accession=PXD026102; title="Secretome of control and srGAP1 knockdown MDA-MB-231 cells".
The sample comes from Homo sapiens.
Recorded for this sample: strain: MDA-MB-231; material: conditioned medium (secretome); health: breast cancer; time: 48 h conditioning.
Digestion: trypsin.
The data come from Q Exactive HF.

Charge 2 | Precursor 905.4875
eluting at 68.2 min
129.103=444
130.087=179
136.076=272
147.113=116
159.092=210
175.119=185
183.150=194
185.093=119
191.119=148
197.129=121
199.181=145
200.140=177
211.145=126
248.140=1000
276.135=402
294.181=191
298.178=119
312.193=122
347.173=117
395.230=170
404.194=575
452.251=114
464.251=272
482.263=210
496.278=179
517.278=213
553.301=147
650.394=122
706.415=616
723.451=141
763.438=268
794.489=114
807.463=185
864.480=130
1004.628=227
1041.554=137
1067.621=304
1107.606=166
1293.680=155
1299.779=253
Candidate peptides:
- [+57.0215]-AFQLWSNVTPLTFTK	favoured, 70%
Observed mass: 1808.960 Da
Fragment ions: 248.140 = a2; 706.415 = y6; 404.194 = b3; 129.103 = y1-H2O; 276.135 = b2; 517.278 = b4; 159.092 = immonium W; 183.150 = int. PL-CO; 294.181 = int. TPL-H2O; 807.463 = y7; 130.087 = y1-NH3; 496.278 = y4; 395.230 = y3; 1107.606 = y10; 1293.680 = y11; 211.145 = int. PL; 312.193 = int. TPL; 298.178 = int. VTP; 147.113 = y1